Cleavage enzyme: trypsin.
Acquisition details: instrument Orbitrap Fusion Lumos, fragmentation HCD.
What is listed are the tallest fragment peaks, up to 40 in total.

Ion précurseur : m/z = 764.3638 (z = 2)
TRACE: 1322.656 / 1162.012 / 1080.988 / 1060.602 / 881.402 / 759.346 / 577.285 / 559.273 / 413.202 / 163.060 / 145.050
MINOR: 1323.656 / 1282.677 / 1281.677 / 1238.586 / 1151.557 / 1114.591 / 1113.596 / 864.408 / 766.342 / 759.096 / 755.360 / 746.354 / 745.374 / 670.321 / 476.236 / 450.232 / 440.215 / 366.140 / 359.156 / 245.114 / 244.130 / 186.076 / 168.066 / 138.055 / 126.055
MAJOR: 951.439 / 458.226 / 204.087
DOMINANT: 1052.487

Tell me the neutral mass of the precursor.
1526.713 Da. Working: subtract the proton mass 1.00728 from the m/z, then multiply by 2.

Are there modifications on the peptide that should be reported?
Yes. Modification entry: deamidation on N9 and deamidation on Q10.

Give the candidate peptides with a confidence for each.
* TSTSVTSVN[+0.9840]Q[+0.9840]ASTSR - 95%

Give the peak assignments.
450.232 -> y4; 864.408 -> y8; 951.439 -> y9; 1052.487 -> y10; 1151.557 -> y11; 1238.586 -> y12; 670.321 -> y13^2; 476.236 -> b5; 577.285 -> b6; 359.156 -> b4-H2O; 458.226 -> b5-H2O; 559.273 -> b6-H2O; 745.374 -> b8-H2O; 755.360 -> prec-H2O^2

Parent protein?
Gamma-aminobutyric acid type B receptor subunit 2 (GABBR2, O75899, Homo sapiens), residues 773 to 787; it is shared, with other genes numbering 3.